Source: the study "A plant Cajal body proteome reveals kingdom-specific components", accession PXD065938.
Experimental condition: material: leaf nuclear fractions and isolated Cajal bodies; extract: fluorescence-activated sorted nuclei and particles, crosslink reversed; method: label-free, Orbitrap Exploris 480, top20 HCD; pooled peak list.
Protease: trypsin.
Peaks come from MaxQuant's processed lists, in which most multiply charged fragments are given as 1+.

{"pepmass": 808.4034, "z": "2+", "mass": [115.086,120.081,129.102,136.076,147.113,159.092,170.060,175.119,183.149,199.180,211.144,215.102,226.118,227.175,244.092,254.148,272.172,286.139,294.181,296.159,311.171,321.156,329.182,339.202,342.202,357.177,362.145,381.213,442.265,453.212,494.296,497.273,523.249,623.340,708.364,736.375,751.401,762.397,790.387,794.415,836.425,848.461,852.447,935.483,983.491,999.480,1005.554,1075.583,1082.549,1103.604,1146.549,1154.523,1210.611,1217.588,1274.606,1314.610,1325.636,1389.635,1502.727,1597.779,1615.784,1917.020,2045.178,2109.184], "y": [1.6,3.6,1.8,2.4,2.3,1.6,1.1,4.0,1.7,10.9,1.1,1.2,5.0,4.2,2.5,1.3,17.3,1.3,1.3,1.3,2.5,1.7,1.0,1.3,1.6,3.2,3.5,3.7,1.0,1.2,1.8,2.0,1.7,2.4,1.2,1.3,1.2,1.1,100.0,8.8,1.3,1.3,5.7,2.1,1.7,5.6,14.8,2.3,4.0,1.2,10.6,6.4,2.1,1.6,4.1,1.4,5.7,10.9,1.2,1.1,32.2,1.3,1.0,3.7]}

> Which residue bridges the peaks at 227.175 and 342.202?
The step is 115.027; aspartate (D) has residue mass 115.027 and matches it.

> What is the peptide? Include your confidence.
ILDGAFM(ox)TQELSFK, 0.99

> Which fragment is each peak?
{"199.180": "a(2)", "1389.635": "y(12)", "1146.549": "y(9)", "852.447": "y(7)", "1325.636": "y(12)-CH4SO", "999.480": "y(8)", "227.175": "b(2)", "1274.606": "y(11)", "1082.549": "y(9)-CH4SO", "381.213": "y(3)", "120.081": "imm. F", "357.177": "int LDGA", "244.092": "int DGA", "623.340": "y(5)", "147.113": "y(1)", "935.483": "y(8)-CH4SO", "1210.611": "y(11)-CH4SO", "494.296": "y(4)", "129.102": "y(1)-H2O", "1217.588": "y(10)", "342.202": "b(3)", "286.139": "int LDG", "294.181": "y(2)", "751.401": "y(6)", "1502.727": "y(13)"}

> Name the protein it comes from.
Cleavage and polyadenylation specificity factor subunit 1 isoform X1 (LOC104244385, A0A1U7Y4P0, Nicotiana sylvestris), residues 312 to 325; it is shared, with other genes numbering 2.